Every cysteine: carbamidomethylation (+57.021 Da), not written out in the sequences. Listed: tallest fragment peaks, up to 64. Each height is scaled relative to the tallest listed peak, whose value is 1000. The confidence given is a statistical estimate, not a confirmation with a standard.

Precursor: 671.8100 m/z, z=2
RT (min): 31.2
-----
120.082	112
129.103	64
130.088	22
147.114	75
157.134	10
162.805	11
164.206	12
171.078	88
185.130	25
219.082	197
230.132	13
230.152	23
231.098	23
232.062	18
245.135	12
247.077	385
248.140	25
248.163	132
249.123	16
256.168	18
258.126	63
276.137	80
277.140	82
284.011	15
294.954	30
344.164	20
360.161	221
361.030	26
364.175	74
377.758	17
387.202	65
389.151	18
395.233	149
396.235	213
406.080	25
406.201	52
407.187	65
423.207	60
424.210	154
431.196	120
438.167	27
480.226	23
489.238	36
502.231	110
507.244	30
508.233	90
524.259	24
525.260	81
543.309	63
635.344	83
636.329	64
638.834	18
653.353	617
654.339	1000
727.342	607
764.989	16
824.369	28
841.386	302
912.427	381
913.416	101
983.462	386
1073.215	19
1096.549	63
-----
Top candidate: DMLAANPQDRPD
Confidence in the match: 99%
Elemental formula: C54H87N17O21S; Calculated mass: 1341.5983 Da; Precursor mass error: +5.3 ppm; Bonds covered: 8 of 11; Protein's organism: Homo sapiens; Residues whose order the peaks leave open: D1-M2, P7-Q8, P11-D12
Explained peaks: 157.134 internal LA-CO; 185.130 internal LA; 219.082 a2+; 231.098 y2+; 245.135 internal ML; 247.077 b2+; 256.168 internal LAA; 360.161 b3+; 364.175 y6++; 387.202 y3+; 431.196 b4+; 502.231 b5+; 727.342 y6+; 824.369 b8-NH3+; 841.386 b8+; 912.427 y8+; 983.462 y9+; 1096.549 y10+

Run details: Organism of origin: Homo sapiens. MS2 fragmentation method: HCD.